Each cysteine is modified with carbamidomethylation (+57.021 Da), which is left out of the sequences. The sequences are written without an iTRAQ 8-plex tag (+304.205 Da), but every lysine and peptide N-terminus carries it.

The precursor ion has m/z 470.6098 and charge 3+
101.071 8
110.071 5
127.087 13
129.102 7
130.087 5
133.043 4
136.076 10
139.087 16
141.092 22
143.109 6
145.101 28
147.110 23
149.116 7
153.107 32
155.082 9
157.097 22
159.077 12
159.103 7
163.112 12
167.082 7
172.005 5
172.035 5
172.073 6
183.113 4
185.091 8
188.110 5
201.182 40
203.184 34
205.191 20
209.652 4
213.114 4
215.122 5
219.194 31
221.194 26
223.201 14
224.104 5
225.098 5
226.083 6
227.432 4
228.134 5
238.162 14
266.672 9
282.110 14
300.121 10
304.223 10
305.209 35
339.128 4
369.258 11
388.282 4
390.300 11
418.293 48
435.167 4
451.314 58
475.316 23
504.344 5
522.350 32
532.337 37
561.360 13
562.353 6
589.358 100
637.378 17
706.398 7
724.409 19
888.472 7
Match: LGGGPSDAK
Match confidence: 99%
Chemical formula: C47[13C]14H104N16[15N]2O19
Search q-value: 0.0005
Protein match: non-specific serine/threonine protein kinase (AKT2, A0A8C2QXN0)
Organism: Capra hircus
Observed mass: 1408.808 Da
Residues the ladder does not order: none
Marked peaks:
ion	m/z
b(4)	589.36
y(1)	451.31
b(1)	418.29
b(3)	532.34
cleaved tag	305.21
y(2)	522.35
b(2)	475.32
y(4)	724.41
y(3)	637.38
a(4)	561.36
a(1)	390.30
y(4)-H2O	706.40
b(7)	888.47
a(3)	504.34

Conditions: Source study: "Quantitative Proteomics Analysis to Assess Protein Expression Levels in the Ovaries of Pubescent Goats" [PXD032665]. The sample was obtained from Capra hircus. The sample: strain: Anhui white goat; material: ovary; itraq mix: prepubertal and pubertal ovaries. Digestion enzyme: trypsin. Data acquired on Q Exactive HF.